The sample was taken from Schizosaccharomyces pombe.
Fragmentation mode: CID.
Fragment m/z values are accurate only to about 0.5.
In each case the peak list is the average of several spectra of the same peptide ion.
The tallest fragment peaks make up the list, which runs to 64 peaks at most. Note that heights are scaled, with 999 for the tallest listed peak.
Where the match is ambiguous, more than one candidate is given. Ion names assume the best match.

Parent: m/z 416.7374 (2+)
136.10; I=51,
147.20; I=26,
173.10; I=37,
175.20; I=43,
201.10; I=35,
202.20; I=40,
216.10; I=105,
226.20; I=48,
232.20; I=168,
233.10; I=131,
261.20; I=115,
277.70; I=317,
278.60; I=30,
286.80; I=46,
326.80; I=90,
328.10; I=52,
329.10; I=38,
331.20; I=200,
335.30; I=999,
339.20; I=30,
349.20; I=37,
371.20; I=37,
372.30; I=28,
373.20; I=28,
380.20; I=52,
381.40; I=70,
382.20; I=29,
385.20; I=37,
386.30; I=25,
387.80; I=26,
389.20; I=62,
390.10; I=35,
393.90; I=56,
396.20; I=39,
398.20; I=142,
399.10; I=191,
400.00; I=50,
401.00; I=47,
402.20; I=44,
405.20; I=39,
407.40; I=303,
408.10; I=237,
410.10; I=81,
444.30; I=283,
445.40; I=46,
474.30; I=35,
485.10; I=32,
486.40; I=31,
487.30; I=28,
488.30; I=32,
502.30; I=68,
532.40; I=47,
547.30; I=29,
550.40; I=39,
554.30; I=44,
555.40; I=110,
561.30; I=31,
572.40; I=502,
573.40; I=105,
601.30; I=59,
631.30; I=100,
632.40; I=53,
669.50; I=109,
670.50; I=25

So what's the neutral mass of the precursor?
831.460 Da [(m/z − 1.00728) × 2].

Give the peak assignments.
175.20  y1 +R
232.20  y2 +G
331.20  y3 +V
444.30  y4 +L
572.40  y5 +Q
669.50  y6 +P
335.30  y6++
261.20  b2 +YP
389.20  b3 +Q
502.30  b4 +L
601.30  b5 +V
555.40  y5-NH3
371.20  b3-H2O
407.40  p-H2O++
445.40  y4 13C
573.40  y5 13C
670.50  y6 13C

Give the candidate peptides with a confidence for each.
YPQLVGR
Probability: 0.99